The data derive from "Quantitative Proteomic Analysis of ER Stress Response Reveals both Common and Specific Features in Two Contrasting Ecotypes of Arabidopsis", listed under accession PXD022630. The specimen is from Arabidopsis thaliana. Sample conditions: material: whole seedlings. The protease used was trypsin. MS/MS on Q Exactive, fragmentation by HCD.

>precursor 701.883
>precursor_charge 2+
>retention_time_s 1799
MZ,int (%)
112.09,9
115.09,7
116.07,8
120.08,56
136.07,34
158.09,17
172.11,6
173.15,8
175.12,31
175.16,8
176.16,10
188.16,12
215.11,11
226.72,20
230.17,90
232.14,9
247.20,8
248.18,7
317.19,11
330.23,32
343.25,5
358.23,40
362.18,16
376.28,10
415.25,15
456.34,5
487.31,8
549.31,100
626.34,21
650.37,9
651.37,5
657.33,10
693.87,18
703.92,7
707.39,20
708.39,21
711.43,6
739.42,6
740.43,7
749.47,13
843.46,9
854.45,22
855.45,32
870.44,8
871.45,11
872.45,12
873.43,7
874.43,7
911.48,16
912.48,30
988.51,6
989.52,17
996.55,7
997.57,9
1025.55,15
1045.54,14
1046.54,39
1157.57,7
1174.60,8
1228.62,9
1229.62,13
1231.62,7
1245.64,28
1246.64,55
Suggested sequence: [TMT6plex]-QGPNLN[Deamidated]GLFGR (99%)
Calculated monoisotopic mass: 1401.7568 Da
Matched intensity: 46%
Order not fixed by the main ion series: P3-N4, L8-F9
Fragment matches: 549.31 (y5); 230.17 (tag ion); 120.08 (F immonium); 358.23 (b1); 330.23 (a1); 175.12 (y1); 854.45 (b6); 626.34 (b4); 158.09 (y1-17); 362.18 (y3-17); 911.48 (b7); 415.25 (b2); 1045.54 (y10); 215.11 (y2-17); 232.14 (y2); 112.09 (R-17 immonium); 711.43 (a5); 988.51 (y9); 739.42 (b5)